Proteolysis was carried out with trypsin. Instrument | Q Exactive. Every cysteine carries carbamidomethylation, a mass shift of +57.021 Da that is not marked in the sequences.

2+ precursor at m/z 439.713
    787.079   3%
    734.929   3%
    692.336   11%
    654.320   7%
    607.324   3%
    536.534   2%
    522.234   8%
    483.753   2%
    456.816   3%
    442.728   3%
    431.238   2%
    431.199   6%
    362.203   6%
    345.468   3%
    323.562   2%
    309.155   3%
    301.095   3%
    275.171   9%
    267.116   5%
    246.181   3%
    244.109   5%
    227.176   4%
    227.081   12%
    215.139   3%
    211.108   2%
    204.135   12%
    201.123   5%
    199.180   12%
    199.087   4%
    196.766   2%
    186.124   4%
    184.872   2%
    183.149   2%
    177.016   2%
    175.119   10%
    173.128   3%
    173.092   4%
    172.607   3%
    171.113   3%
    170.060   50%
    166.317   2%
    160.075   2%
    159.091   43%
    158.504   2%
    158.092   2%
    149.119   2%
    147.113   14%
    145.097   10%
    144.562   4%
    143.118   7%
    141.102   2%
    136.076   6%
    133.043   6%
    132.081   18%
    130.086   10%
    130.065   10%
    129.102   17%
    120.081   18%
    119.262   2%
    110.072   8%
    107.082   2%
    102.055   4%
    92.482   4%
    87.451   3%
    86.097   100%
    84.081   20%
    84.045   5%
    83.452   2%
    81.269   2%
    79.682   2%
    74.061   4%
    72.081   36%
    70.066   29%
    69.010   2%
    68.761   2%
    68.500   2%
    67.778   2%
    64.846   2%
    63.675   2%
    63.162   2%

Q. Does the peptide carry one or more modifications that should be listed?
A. None.

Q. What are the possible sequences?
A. WGICSAGK [0.99]

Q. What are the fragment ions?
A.
84.081: immonium K-NH3
86.097: immonium L/I
129.102: y1-H2O
130.086: y1-NH3
133.043: immonium C(cam)
147.113: y1
159.091: immonium W
173.092: y4-NH3 2+
186.124: y2-H2O
204.135: y2
244.109: b2
275.171: y3
309.155: y6-H2O 2+
362.203: y4
431.199: precursor-NH3 2+
522.234: y5
692.336: y7